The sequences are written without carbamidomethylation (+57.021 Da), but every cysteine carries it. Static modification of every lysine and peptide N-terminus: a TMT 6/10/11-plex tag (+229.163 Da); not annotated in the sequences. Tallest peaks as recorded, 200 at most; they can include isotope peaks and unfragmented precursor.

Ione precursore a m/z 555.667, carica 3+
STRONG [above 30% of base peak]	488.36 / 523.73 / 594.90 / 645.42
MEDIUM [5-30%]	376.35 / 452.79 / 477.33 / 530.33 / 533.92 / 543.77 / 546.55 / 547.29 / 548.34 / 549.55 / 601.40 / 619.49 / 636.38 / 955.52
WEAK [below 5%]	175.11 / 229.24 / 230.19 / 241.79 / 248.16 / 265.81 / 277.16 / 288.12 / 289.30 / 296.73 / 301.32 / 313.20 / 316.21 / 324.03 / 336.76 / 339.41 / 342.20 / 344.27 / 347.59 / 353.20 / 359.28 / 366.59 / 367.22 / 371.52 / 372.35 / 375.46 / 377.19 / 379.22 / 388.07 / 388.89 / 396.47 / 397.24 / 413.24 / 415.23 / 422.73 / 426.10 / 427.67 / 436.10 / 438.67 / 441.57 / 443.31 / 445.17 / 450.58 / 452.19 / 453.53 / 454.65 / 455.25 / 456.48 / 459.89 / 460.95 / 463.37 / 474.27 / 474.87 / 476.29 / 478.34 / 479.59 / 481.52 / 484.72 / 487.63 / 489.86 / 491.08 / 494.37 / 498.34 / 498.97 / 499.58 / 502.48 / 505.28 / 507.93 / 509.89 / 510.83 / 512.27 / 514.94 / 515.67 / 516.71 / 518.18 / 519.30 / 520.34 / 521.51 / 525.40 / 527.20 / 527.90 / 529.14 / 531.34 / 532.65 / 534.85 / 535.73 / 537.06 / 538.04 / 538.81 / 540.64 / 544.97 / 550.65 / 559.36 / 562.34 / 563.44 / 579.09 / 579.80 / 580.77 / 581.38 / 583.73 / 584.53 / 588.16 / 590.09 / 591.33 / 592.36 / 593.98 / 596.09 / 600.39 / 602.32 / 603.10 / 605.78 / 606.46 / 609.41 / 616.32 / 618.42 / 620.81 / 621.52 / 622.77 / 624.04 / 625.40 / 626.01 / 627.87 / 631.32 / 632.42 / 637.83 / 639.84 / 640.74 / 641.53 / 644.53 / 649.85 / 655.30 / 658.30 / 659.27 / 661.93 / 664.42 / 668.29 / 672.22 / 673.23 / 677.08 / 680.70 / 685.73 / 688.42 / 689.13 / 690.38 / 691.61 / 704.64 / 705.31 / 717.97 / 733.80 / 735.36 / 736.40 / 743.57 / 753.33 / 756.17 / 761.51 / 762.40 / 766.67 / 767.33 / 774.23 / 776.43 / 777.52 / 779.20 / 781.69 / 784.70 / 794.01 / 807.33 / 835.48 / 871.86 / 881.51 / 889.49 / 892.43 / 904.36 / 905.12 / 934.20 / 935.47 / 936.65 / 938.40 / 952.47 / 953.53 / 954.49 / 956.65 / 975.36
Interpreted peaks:
376.35 → y1
477.33 → y2
548.34 → y3
619.49 → y4
690.38 → y5
367.22 → b1
776.43 → b5
388.89 → b5 2+
452.79 → b6 2+
488.36 → b7 2+
523.73 → b8 2+
559.36 → b9 2+
594.90 → b10 2+
645.42 → b11 2+
530.33 → y3-H2O
688.42 → b4-NH3
636.38 → b11-H2O 2+
377.19 → y1 M+1
478.34 → y2 M+1
531.34 → y3-H2O M+1
777.52 → b5 M+1
Leading candidate: HPQLAQAAAATK (confidence 99%)
PTMs: only the fixed ones | Formula: C68[13C]8H127N19[15N]2O20 | Calculated mass: 1663.9775 Da | Cleavages seen: 8 of 11 | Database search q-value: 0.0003 | Neutral mass: 1663.979 Da

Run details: This one is from Paratrimastix pyriformis. Conditions of this sample: material: cells; tmt channels: differential centrifugation subcellular fractions (LOPIT). Proteins were proteolysed with trypsin. Acquired on Orbitrap Fusion with CID. MS2 resolution: low (0.5 m/z tolerance).